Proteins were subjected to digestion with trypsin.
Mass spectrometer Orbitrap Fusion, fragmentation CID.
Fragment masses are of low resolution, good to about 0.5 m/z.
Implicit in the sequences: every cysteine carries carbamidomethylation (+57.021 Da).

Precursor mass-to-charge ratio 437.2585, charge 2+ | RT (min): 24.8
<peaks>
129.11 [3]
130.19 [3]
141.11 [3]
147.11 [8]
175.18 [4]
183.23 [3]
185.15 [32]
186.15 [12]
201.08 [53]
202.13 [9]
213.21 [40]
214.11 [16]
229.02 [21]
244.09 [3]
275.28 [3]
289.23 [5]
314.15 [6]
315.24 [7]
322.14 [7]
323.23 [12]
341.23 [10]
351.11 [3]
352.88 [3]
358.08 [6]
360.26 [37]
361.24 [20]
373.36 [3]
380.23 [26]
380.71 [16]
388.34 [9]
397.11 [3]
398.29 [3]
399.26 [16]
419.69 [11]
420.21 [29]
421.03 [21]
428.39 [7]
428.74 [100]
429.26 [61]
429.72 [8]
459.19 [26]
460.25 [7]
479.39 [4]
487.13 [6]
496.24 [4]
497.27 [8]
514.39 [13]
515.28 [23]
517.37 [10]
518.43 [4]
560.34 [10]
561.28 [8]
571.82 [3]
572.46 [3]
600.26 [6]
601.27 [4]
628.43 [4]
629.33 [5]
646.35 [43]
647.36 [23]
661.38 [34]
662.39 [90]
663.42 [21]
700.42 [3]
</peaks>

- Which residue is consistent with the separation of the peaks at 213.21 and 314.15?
  Subtraction gives 100.94, which matches the residue mass of threonine (T) (101.05).

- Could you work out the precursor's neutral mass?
  Evaluating 2 × (m/z − 1.00728) gives 872.502 Da.

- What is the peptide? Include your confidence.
  LVTTVANR
Match confidence: 99%

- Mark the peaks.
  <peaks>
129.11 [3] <none>
130.19 [3] <none>
141.11 [3] <none>
147.11 [8] <none>
175.18 [4] <y1+>
183.23 [3] <none>
185.15 [32] <a2+>
186.15 [12] <none>
201.08 [53] <none>
202.13 [9] <none>
213.21 [40] <b2+>
214.11 [16] <none>
229.02 [21] <none>
244.09 [3] <none>
275.28 [3] <none>
289.23 [5] <y2+>
314.15 [6] <b3+>
315.24 [7] <none>
322.14 [7] <none>
323.23 [12] <none>
341.23 [10] <none>
351.11 [3] <none>
352.88 [3] <none>
358.08 [6] <none>
360.26 [37] <y3+>
361.24 [20] <none>
373.36 [3] <none>
380.23 [26] <none>
380.71 [16] <y7++>
388.34 [9] <none>
397.11 [3] <none>
398.29 [3] <none>
399.26 [16] <none>
419.69 [11] <none>
420.21 [29] <none>
421.03 [21] <none>
428.39 [7] <none>
428.74 [100] <none>
429.26 [61] <none>
429.72 [8] <none>
459.19 [26] <y4+>
460.25 [7] <y4+ M+1>
479.39 [4] <none>
487.13 [6] <none>
496.24 [4] <none>
497.27 [8] <none>
514.39 [13] <b5+>
515.28 [23] <none>
517.37 [10] <none>
518.43 [4] <none>
560.34 [10] <y5+>
561.28 [8] <none>
571.82 [3] <none>
572.46 [3] <none>
600.26 [6] <none>
601.27 [4] <none>
628.43 [4] <none>
629.33 [5] <none>
646.35 [43] <none>
647.36 [23] <none>
661.38 [34] <y6+>
662.39 [90] <none>
663.42 [21] <none>
700.42 [3] <none>
</peaks>

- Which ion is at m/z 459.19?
  m/z 459.19 is assigned as y4+, that is, the last 4 residues (VANR), charge 1+.

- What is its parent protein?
  acetyl-CoA C-acyltransferase (AB1Y20_008943, A0AB34K0Q0), residues 390 to 397.

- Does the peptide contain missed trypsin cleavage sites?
  No missed sites.